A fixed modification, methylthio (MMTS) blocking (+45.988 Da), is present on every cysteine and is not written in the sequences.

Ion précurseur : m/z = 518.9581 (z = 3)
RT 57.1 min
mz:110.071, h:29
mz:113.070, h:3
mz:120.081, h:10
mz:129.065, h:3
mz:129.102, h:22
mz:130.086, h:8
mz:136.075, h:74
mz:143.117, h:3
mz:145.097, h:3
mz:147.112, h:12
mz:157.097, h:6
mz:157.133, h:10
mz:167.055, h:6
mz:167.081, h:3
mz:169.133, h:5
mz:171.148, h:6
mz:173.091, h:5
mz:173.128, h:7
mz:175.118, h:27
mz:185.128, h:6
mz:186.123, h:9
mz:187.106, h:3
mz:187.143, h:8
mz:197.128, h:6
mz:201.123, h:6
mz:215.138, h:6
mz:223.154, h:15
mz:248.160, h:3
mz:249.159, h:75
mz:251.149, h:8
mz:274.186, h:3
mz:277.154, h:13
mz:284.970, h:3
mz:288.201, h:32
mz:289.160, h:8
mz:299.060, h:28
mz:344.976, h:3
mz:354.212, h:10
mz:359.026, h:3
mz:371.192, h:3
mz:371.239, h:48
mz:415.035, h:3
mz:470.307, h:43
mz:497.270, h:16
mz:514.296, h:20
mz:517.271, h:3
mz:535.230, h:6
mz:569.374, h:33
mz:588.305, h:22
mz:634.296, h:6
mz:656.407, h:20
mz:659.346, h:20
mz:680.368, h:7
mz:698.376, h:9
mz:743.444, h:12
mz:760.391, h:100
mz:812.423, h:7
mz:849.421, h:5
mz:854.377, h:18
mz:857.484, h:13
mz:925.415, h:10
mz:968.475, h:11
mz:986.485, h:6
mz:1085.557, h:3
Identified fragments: y1 +R 175.118; y2 +V 274.186; y3 +P 371.239; y4 +V 470.307; y5 +V 569.374; y6 +S 656.407; y7 +S 743.444; y8 +N 857.484; b2 +KG 186.123; b5 +TIN 514.296; b7 +PS 698.376; b8 +N 812.423; b10 +SS 986.485; b11 +V 1085.557; y3-NH3 354.212; b5-NH3 497.270; b7-H2O 680.368; b10-H2O 968.475
Hits:
  KGTINPSNSSVVPVR - 0.99
Elemental formula: C66H115N21O22 | Precursor error: -0.1 ppm | Explained intensity: 32% | Protein match: Serine/threonine-protein kinase YPK1 (YPK1, P12688) | Location: 55-69 | Precursor neutral mass: 1553.852 Da | Order not fixed by the main ion series: K1-G2, T3-N5, P6-S7

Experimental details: Sampled organism(s): Saccharomyces cerevisiae. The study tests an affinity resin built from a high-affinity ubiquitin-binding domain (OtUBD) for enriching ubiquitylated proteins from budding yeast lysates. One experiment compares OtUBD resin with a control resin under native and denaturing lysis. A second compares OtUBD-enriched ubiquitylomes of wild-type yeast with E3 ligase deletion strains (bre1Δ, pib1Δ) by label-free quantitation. Recorded for this sample: material: whole cell lysate, affinity pulldown eluate; medium: YPD; time: mid-exponential phase. Peptides were generated by digestion with trypsin. Instrument for these spectra: Q Exactive.